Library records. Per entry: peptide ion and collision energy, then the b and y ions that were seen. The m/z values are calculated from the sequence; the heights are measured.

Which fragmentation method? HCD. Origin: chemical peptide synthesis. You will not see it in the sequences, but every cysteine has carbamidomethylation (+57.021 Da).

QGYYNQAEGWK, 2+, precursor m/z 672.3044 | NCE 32
BEGIN PEAKS
147.113 / 56% "y1"
186.087 / 37% "b2"
333.192 / 22% "y2"
349.151 / 46% "b3"
390.214 / 79% "y3"
498.233 / 7% "y8(2+)"
512.214 / 3% "b4"
519.256 / 39% "y4"
579.764 / 2% "y9(2+)"
590.293 / 64% "y5"
626.257 / 4% "b5"
718.352 / 39% "y6"
825.353 / 1% "b7"
832.395 / 100% "y7"
995.458 / 71% "y8"
1011.417 / 2% "b9"
1158.521 / 27% "y9"
1197.496 / 4% "b10"
1215.543 / 25% "y10"
END PEAKS

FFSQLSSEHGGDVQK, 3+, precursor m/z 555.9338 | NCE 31
BEGIN PEAKS
147.113 / 25% "y1"
275.171 / 9% "y2"
295.144 / 34% "b2"
370.688 / 8% "y7(2+)"
374.240 / 16% "y3"
382.176 / 5% "b3"
435.209 / 3% "y8(2+)"
478.725 / 8% "y9(2+)"
489.267 / 2% "y4"
510.235 / 4% "b4"
522.241 / 29% "y10(2+)"
546.288 / 7% "y5"
560.757 / 3% "b10(2+)"
578.783 / 41% "y11(2+)"
603.310 / 27% "y6"
642.813 / 10% "y12(2+)"
686.329 / 100% "y13(2+)"
740.369 / 22% "y7"
759.863 / 20% "y14(2+)"
869.411 / 8% "y8"
956.443 / 16% "y9"
1043.475 / 33% "y10"
1156.559 / 21% "y11"
END PEAKS

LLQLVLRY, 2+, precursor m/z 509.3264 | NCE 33
BEGIN PEAKS
182.081 / 3% "y1"
227.175 / 17% "b2"
275.671 / 2% "y4(2+)"
338.182 / 11% "y2"
355.234 / 16% "b3"
396.242 / 2% "y6(2+)"
451.266 / 23% "y3"
468.318 / 2% "b4"
550.335 / 38% "y4"
567.386 / 1% "b5"
663.419 / 61% "y5"
791.477 / 100% "y6"
904.561 / 14% "y7"
END PEAKS

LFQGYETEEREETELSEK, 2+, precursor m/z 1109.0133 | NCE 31
BEGIN PEAKS
147.113 / 47% "y1"
261.160 / 33% "b2"
276.155 / 27% "y2"
363.187 / 100% "y3"
389.218 / 27% "b3"
476.271 / 45% "y4"
605.314 / 13% "y5"
706.362 / 15% "y6"
738.346 / 11% "b6"
835.404 / 14% "y7"
871.381 / 12% "b14(2+)"
886.397 / 11% "y14(2+)"
914.908 / 25% "y15(2+)"
978.937 / 23% "y16(2+)"
1052.471 / 28% "y17(2+)"
1120.548 / 11% "y9"
1249.591 / 19% "y10"
1382.622 / 9% "b11"
1479.681 / 38% "y12"
1511.665 / 16% "b12"
1608.724 / 20% "y13"
1741.755 / 26% "b14"
1771.787 / 15% "y14"
1828.808 / 28% "y15"
1854.839 / 27% "b15"
1956.867 / 10% "y16"
END PEAKS

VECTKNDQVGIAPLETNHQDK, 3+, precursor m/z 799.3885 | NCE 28
BEGIN PEAKS
147.113 / 2% "y1"
229.118 / 14% "b2"
262.140 / 2% "y2"
389.149 / 6% "b3"
390.198 / 3% "y3"
488.214 / 11% "b8(2+)"
490.197 / 3% "b4"
492.741 / 2% "y8(2+)"
527.257 / 6% "y4"
537.748 / 6% "b9(2+)"
541.267 / 69% "y9(2+)"
566.259 / 22% "b10(2+)"
576.786 / 30% "y10(2+)"
622.801 / 4% "b11(2+)"
641.300 / 5% "y5"
658.319 / 2% "b12(2+)"
661.839 / 5% "y12(2+)"
732.334 / 2% "b6"
742.348 / 11% "y6"
847.361 / 5% "b7"
871.390 / 16% "y7"
975.420 / 14% "b8"
984.474 / 10% "y8"
1004.508 / 3% "y18(2+)"
1074.488 / 5% "b9"
1081.527 / 100% "y9"
1084.524 / 4% "y19(2+)"
1131.510 / 27% "b10"
1149.045 / 2% "y20(2+)"
1152.564 / 31% "y10"
1244.594 / 6% "b11"
1265.648 / 5% "y11"
1315.631 / 8% "b12"
1322.670 / 12% "y12"
END PEAKS

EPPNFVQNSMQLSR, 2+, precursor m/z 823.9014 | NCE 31
BEGIN PEAKS
175.119 / 34% "y1"
227.103 / 8% "b2"
262.151 / 35% "y2"
375.235 / 14% "y3"
503.294 / 17% "y4"
585.267 / 5% "b5"
634.334 / 12% "y5"
684.335 / 8% "b6"
710.854 / 21% "y12(2+)"
721.366 / 21% "y6"
759.380 / 54% "y13(2+)"
835.409 / 48% "y7"
963.468 / 100% "y8"
1062.536 / 67% "y9"
1209.604 / 19% "y10"
1323.647 / 9% "y11"
1420.700 / 41% "y12"
END PEAKS

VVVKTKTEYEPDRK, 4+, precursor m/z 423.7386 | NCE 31
BEGIN PEAKS
147.113 / 28% "y1"
199.144 / 49% "b2"
258.150 / 5% "y4(2+)"
303.214 / 2% "y2"
393.220 / 2% "b10(3+)"
418.241 / 4% "y3"
465.581 / 32% "y11(3+)"
498.603 / 53% "y12(3+)"
515.294 / 15% "y4"
531.626 / 20% "y13(3+)"
583.296 / 54% "y9(2+)"
633.820 / 10% "y10(2+)"
697.867 / 100% "y11(2+)"
747.402 / 14% "y12(2+)"
807.400 / 3% "y6"
1037.490 / 3% "y8"
1165.585 / 13% "y9"
END PEAKS

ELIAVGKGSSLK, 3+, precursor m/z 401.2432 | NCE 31
BEGIN PEAKS
147.113 / 54% "y1"
243.134 / 72% "b2"
260.197 / 10% "y2"
310.192 / 5% "y6(2+)"
338.703 / 19% "y7(2+)"
347.229 / 7% "y3"
356.218 / 5% "b3"
388.237 / 55% "y8(2+)"
423.756 / 65% "y9(2+)"
434.261 / 4% "y4"
480.298 / 56% "y10(2+)"
491.282 / 41% "y5"
583.345 / 2% "b6"
619.377 / 13% "y6"
676.399 / 100% "y7"
775.467 / 50% "y8"
846.504 / 40% "y9"
END PEAKS

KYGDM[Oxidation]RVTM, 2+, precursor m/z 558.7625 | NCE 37
BEGIN PEAKS
150.058 / 15% "y1"
251.106 / 12% "y2"
292.166 / 18% "b2"
349.187 / 3% "b3"
384.179 / 9% "b6(2+)"
464.214 / 15% "b4"
506.276 / 12% "y4"
653.311 / 67% "y5"
768.338 / 9% "y6"
825.359 / 100% "y7"
988.423 / 91% "y8"
END PEAKS

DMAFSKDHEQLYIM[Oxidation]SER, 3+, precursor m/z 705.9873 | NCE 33
BEGIN PEAKS
175.119 / 17% "y1"
247.075 / 100% "b2"
304.162 / 2% "y2"
318.112 / 48% "b3"
326.160 / 2% "y5(2+)"
391.194 / 13% "y3"
465.180 / 3% "b4"
466.700 / 9% "b8(2+)"
531.221 / 11% "b9(2+)"
538.229 / 27% "y4"
595.251 / 26% "b10(2+)"
651.313 / 35% "y5"
651.793 / 6% "b11(2+)"
661.314 / 13% "y10(2+)"
718.827 / 9% "y11(2+)"
733.324 / 5% "b12(2+)"
782.875 / 10% "y12(2+)"
814.376 / 42% "y6"
826.391 / 46% "y13(2+)"
899.925 / 36% "y14(2+)"
927.460 / 33% "y7"
932.393 / 7% "b8"
935.444 / 53% "y15(2+)"
1055.519 / 20% "y8"
1061.436 / 6% "b9"
1184.562 / 10% "y9"
1321.620 / 7% "y10"
1436.647 / 3% "y11"
END PEAKS

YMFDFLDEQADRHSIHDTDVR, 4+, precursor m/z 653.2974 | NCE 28
BEGIN PEAKS
175.119 / 4% "y1"
274.187 / 75% "y2"
295.111 / 26% "b2"
371.678 / 5% "y6(2+)"
442.180 / 1% "b3"
471.736 / 2% "y8(2+)"
490.262 / 6% "y4"
557.206 / 2% "b4"
560.268 / 2% "y14(3+)"
598.610 / 5% "y15(3+)"
605.289 / 5% "y5"
618.316 / 7% "y10(2+)"
636.305 / 11% "y16(3+)"
675.829 / 2% "y11(2+)"
685.328 / 25% "y17(3+)"
711.348 / 4% "y12(2+)"
723.670 / 27% "y18(3+)"
742.348 / 9% "y6"
772.693 / 100% "y19(3+)"
775.377 / 6% "y13(2+)"
816.373 / 16% "y20(3+)"
817.359 / 6% "b6"
839.898 / 9% "y14(2+)"
855.432 / 4% "y7"
897.412 / 23% "y15(2+)"
953.954 / 9% "y16(2+)"
1027.488 / 9% "y17(2+)"
1079.523 / 1% "y9"
1085.001 / 6% "y18(2+)"
END PEAKS

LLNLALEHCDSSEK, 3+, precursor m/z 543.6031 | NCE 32
BEGIN PEAKS
147.113 / 18% "y1"
227.175 / 35% "b2"
276.155 / 5% "y2"
341.218 / 23% "b3"
363.187 / 5% "y3"
431.672 / 19% "y7(2+)"
450.219 / 24% "y4"
496.193 / 9% "y8(2+)"
552.735 / 29% "y9(2+)"
565.246 / 8% "y5"
588.253 / 64% "y10(2+)"
644.796 / 37% "y11(2+)"
701.817 / 100% "y12(2+)"
725.277 / 26% "y6"
758.359 / 40% "y13(2+)"
862.336 / 46% "y7"
991.379 / 41% "y8"
1104.463 / 37% "y9"
1175.500 / 40% "y10"
1288.584 / 3% "y11"
END PEAKS

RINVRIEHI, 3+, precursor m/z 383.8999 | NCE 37
BEGIN PEAKS
132.102 / 25% "y1"
269.161 / 11% "y2"
270.192 / 11% "b2"
320.206 / 100% "b5(2+)"
376.748 / 18% "b6(2+)"
384.235 / 27% "b3"
441.269 / 85% "b7(2+)"
483.304 / 21% "b4"
509.799 / 5% "b8(2+)"
511.287 / 2% "y4"
880.500 / 3% "y7"
881.532 / 11% "b7"
END PEAKS